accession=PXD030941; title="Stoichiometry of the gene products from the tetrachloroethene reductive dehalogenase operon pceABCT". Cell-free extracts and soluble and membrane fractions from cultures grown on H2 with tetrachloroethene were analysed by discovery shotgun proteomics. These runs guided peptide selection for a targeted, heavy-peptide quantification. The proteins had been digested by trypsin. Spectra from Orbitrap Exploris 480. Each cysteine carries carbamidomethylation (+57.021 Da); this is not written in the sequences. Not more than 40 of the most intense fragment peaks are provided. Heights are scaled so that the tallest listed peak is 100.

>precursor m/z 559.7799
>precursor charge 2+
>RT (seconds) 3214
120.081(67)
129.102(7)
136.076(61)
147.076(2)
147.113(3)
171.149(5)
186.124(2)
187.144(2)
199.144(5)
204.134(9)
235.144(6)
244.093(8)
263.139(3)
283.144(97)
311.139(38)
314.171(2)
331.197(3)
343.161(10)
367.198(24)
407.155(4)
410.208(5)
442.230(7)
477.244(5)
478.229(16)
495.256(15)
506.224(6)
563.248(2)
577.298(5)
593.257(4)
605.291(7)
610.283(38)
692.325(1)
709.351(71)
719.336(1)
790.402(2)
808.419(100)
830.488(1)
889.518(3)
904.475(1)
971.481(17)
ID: FYVVDQYGK
Conf.: 99%
Chemical formula: C54H75N11O15; Matched intensity: 96%; Bonds covered: 8 of 8; Observed mass: 1117.545 Da; Cleavage: one end was not made by the enzyme; Order not shown by the fragments: none
Labelled peaks: 808.419: y(7), 283.144: a(2), 709.351: y(6), 120.081: immonium F, 136.076: immonium Y, 311.139: b(2), 610.283: y(5), 367.198: y(3), 971.481: y(8), 478.229: y(4)-17, 495.256: y(4), 343.161: int. VDQ, 204.134: y(2), 244.093: int. DQ, 442.230: int. VVDQ, 129.102: y(1)-18, 506.224: int. VDQY, 235.144: int. YV-28, 199.144: int. VV, 171.149: int. VV-28, 477.244: y(8)-18(2+), 410.208: b(3), 593.257: y(5)-17, 407.155: int. DQY, 147.113: y(1), 263.139: int. YV, 314.171: int. VVD, 790.402: y(7)-18, 186.124: y(2)-18, 692.325: y(6)-17